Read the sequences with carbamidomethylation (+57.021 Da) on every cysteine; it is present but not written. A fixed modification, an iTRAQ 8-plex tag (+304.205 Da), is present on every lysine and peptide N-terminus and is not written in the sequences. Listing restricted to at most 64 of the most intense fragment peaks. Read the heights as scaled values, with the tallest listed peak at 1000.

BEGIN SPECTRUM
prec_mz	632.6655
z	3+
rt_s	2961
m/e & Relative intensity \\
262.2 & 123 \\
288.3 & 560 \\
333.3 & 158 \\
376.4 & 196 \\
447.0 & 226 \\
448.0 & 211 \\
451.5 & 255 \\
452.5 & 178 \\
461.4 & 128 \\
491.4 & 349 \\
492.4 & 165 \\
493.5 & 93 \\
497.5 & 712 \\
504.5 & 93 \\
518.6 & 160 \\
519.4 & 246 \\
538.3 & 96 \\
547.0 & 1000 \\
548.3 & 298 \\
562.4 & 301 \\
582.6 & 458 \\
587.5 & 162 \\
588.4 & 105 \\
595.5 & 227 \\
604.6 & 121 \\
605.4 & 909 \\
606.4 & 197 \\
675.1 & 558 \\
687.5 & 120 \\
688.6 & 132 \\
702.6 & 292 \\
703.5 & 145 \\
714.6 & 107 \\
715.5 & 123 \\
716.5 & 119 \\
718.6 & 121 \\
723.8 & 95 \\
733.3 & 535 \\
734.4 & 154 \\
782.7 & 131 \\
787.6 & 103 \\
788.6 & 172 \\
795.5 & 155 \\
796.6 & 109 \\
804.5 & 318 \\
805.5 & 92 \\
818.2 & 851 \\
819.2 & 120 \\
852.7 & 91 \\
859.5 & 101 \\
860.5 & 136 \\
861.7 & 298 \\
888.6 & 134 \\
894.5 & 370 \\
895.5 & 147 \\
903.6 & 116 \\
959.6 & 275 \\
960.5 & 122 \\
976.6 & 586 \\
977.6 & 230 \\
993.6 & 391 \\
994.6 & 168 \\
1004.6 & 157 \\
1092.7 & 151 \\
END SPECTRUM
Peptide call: M(ox)DDIVVVAQGSQASR
Confidence: confident, 99%
Theoretical neutral mass: 1894.9725 Da
Mass error: +1.1 ppm
Share of listed intensity explained: 54%
Protein match: BLOC-1-related complex subunit 5 (Borcs5, F7EXS9)
Neutral mass: 1894.975 Da
Order not fixed by the main ion series: M1-I4
Peak assignments:
m/z 262.2: y2
m/z 333.3: y3
m/z 461.4: y4
m/z 497.5: b6^2
m/z 547.0: b7^2
m/z 548.3: y5
m/z 582.6: b8^2
m/z 605.4: y6
m/z 606.4: y6 M+1
m/z 675.1: b10^2
m/z 718.6: b11^2
m/z 733.3: y7
m/z 734.4: y7 M+1
m/z 782.7: b12^2
m/z 795.5: b4
m/z 804.5: y8
m/z 805.5: y8 M+1
m/z 818.2: b13^2
m/z 861.7: b14^2
m/z 894.5: b5
m/z 895.5: b5 M+1
m/z 903.6: y9
m/z 993.6: b6
m/z 994.6: b6 M+1
m/z 1092.7: b7

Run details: Source organism: Rattus rattus. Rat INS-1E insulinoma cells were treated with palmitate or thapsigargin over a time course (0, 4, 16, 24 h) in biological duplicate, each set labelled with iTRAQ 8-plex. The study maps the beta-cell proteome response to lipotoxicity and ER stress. Recorded for this sample: material: INS-1E insulinoma cells; strain: INS-1E. Proteolysis was carried out with trypsin. Instrument = LTQ Orbitrap Velos; fragmentation = CID. Fragments were measured at unit resolution, so match them within 0.5 m/z.